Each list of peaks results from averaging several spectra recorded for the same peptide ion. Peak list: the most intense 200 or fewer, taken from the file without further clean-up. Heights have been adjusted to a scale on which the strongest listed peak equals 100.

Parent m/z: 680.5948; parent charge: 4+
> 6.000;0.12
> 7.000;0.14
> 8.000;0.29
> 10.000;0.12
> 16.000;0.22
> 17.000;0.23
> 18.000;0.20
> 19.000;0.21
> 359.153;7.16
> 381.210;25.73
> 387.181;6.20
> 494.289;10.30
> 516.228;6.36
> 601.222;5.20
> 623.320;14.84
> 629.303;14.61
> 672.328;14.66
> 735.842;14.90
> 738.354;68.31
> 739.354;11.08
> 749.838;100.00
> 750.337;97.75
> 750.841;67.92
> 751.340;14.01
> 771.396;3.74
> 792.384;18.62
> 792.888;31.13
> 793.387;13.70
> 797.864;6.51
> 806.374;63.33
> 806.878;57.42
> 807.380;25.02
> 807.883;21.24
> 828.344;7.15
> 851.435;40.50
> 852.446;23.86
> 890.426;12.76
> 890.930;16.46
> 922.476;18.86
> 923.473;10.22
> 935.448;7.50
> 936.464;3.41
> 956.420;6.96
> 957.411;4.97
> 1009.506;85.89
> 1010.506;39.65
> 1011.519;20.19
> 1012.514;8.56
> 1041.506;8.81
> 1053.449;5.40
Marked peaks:
- 381.210: y3 +FSK
- 494.289: y4 +I
- 623.320: y5 +E
- 738.354: y6 +D
- 851.435: y7 +L
- 922.476: y8 +A
- 1009.506: y9 +S
- 359.153: b3 +DKD
- 749.838: b13^2
- 806.374: b14^2 +I
- 797.864: b14-17^2
- 890.426: b16-18^2
- 387.181: internal SALD
- 739.354: y6 13C
- 750.337: b13^2 13C
- 750.841: b13^2 13C2
- 751.340: b13^2 13C3
- 806.878: b14^2 13C
- 807.380: b14^2 13C2
- 807.883: b14^2 13C3
- 852.446: y7 13C
- 890.930: b16-18^2 13C
- 923.473: y8 13C
- 1010.506: y9 13C
- 1011.519: y9 13C2
- 1012.514: y9 13C3
Putative peptide: DKDALQVQEHYGNIVSALDEIFSK [good]
Mods: none
Elemental formula: C120H187N31O41
Intensity explained: 84%
Cleavages seen: 10 of 23
Order taken from the database: D1-D3, A4-N13, F22-K24

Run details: Organism(s): Zea mays. MS2 fragmentation method: CID.